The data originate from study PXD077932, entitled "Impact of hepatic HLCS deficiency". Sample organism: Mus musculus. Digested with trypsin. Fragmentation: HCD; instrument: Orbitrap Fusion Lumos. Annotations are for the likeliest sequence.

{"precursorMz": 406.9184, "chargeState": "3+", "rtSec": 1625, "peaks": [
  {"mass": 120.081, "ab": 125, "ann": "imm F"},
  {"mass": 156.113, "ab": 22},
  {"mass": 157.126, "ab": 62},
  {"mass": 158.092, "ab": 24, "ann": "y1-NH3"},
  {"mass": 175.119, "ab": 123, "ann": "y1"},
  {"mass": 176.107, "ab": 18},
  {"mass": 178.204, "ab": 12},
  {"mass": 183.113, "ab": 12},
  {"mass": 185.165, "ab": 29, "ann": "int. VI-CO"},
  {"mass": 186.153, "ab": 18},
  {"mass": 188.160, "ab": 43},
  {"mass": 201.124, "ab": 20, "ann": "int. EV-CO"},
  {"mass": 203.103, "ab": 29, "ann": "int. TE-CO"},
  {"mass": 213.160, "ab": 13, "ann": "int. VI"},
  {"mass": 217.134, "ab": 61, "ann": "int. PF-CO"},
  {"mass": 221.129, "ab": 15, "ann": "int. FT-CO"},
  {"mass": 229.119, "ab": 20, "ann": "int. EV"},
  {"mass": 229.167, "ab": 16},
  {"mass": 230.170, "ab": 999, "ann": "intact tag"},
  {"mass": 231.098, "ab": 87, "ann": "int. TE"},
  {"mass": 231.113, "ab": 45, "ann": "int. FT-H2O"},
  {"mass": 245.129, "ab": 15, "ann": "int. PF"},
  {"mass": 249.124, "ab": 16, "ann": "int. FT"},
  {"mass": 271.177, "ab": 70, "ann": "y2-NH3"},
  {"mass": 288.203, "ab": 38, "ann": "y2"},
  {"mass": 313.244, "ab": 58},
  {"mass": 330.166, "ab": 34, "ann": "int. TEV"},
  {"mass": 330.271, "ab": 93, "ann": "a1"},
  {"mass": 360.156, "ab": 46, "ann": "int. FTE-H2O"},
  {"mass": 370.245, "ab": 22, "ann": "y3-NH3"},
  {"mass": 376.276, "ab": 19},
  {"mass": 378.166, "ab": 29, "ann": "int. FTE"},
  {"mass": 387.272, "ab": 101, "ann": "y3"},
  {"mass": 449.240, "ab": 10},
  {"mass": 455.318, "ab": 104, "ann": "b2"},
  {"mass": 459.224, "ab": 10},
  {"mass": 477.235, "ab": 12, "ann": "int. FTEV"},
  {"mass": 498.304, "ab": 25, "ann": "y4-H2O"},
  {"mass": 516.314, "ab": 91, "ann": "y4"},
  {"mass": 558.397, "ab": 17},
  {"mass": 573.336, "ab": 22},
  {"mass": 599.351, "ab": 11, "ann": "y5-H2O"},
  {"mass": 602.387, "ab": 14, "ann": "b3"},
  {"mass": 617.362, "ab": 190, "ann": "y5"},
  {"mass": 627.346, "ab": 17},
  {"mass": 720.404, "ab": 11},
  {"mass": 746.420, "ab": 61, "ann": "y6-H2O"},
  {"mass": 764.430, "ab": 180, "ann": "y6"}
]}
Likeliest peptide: K(+229.16)PFTEVIR
Confidence in the match: 95%
Modifications: a TMT 6/10/11-plex tag on K1; Monoisotopic mass: 1217.7335 Da; Cleavages seen: 6 of 7